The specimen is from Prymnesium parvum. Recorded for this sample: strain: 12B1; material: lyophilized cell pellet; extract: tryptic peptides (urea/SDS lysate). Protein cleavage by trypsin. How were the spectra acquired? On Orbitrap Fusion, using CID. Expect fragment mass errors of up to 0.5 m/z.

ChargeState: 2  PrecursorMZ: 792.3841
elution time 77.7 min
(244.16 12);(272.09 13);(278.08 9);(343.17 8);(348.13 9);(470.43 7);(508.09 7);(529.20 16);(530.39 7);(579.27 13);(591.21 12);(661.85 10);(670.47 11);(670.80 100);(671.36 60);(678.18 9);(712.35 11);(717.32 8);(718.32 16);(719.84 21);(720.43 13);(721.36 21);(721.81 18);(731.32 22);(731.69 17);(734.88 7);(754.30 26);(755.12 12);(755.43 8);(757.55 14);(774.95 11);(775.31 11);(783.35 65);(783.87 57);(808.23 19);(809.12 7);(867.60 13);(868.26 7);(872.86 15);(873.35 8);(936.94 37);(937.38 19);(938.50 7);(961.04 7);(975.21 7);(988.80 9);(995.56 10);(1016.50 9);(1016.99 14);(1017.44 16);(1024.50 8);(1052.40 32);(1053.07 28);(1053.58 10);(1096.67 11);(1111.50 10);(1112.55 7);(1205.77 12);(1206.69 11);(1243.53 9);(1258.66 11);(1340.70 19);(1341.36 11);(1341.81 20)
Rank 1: AATPFTQLYNEGGSK
Estimated confidence: secure
Molecular formula: C70H106N18O24
Calculated mass: 1582.7627 Da
Precursor error: -5.7 ppm
Source protein: SGNH hydrolase-type esterase domain-containing protein (AB1Y20_022000, A0AB34JF27)
Neutral mass: 1582.754 Da
Fragment ions: 348.13 (y4); 591.21 (y6); 754.30 (y7); 867.60 (y8); 995.56 (y9); 1096.67 (y10); 1243.53 (y11); 1340.70 (y12); 670.80 (y12++); 721.36 (y13++); 244.16 (b3); 717.32 (b7); 470.43 (b5-H2O); 783.35 (precursor-H2O++); 755.12 (y7 13C)